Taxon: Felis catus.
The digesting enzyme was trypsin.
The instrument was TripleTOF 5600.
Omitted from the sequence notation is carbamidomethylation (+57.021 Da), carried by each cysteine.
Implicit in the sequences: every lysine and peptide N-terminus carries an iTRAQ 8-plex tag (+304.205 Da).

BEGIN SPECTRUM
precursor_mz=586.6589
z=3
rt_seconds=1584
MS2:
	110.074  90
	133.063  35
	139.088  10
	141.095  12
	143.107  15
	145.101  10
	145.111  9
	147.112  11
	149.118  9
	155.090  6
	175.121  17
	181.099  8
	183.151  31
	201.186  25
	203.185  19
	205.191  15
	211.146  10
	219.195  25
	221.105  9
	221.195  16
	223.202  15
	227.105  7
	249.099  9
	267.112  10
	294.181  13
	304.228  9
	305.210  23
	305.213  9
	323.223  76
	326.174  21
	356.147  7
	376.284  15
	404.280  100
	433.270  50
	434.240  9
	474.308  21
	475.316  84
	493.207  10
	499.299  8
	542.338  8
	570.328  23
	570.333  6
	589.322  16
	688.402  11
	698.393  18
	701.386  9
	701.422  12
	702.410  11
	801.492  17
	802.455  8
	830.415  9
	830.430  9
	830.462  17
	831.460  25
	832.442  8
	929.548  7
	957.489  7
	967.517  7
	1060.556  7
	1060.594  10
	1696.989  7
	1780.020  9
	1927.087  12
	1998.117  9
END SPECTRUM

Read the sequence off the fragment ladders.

Neutral mass 1756.955 Da (precursor m/z 586.6589, 3+).

Start at 19.018 (water plus a proton) and follow the y series from the C-terminus:
y1 175.121: +156.103 = R
y ion 474.308: +299.187 = an unread stretch
y ion 589.322: +115.014 = D
y ion 688.402: +99.080 = V
y ion 801.492: +113.090 = L/I
y ion 929.548: +128.056 = Q
y ion 1060.594: +131.046 = M
Taking the last y ion from MH+ leaves 697.37 = an unread stretch

b series, read from the N-terminus, starting from a proton (1.007):
b1 433.270: +432.263 = Q with the terminal +304.21
b2 570.333: +137.063 = H
b3 698.393: +128.060 = Q
b5 957.489: +259.096 = a gap that may be C(+57.02) + V, or M + Q (this step gives no order)

The steps fix QHQMQLVD[299.187 Da]R, where a mass stands for residues that they leave open. Mass does not tell L from I, so L stands for either.

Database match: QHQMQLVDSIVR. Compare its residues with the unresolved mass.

SIV weighs 299.185, for the gap of 299.187.
Whole peptide: calculated 1756.956 Da, measured 1756.955.

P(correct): 0.99
Assignments:
ion	m/z
y1	175.121
y4	474.308
y5	589.322
y6	688.402
y7	801.492
y8	929.548
y9	1060.594
b1	433.270
b2	570.333
b3	698.393
b5	957.489
a2	542.338
Imm-H	110.074
whole tag	305.213